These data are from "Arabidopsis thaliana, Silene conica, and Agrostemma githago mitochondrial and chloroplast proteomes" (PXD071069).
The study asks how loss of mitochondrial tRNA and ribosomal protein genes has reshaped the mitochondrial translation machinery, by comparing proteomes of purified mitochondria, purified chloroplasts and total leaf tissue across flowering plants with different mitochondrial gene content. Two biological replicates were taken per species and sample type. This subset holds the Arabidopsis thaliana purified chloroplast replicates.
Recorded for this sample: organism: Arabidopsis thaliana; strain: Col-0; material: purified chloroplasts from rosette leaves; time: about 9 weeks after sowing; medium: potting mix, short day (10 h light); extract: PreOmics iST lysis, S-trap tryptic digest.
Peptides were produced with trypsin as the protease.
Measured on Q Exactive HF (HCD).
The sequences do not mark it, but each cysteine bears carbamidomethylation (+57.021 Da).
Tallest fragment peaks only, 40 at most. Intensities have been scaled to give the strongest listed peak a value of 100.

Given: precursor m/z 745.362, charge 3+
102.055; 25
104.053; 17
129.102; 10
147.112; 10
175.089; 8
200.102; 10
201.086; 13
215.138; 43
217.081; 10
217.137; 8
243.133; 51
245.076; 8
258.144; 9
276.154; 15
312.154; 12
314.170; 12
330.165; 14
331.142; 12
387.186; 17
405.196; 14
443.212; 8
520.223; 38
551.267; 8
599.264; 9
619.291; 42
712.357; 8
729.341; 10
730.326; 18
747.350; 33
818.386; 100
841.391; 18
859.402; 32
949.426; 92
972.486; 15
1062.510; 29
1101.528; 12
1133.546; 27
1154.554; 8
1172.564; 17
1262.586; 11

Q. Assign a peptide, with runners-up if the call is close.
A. LESLSEAELEALMAQVDEEK
Est. probability: 99%

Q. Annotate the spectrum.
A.
- y(7), 818.386
- y(8), 949.426
- b(2), 243.133
- a(2), 215.138
- y(5), 619.291
- y(4), 520.223
- y(6), 747.350
- b(8), 859.402
- y(9), 1062.510
- y(10), 1133.546
- E immonium, 102.055
- b(8)-H2O, 841.391
- y(6)-NH3, 730.326
- M immonium, 104.053
- y(3)-H2O, 387.186
- b(11), 1172.564
- y(2), 276.154
- b(9), 972.486
- b(3), 330.165
- y(3), 405.196
- int(EA), 201.086
- b(10), 1101.528
- b(3)-H2O, 312.154
- int(MAQ), 331.142
- int(AEL), 314.170
- y(11), 1262.586
- y(1), 147.112
- y(1)-H2O, 129.102
- int(ES), 217.081
- int(AQ), 200.102
- y(6)-H2O, 729.341
- y(2)-H2O, 258.144
- b(11)-H2O, 1154.554
- int(EAEL), 443.212
- int(DE), 245.076

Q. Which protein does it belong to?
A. (thale cress) hypothetical protein (AT9943_LOCUS11343, A0A7G2EMF1, Arabidopsis thaliana), residues 522 to 541; it is shared, with other genes numbering 3.

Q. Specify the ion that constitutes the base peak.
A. Assignment for m/z 818.386: y(7), i.e. the last 7 residues (AQVDEEK), charge 1+.

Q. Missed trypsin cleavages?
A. No.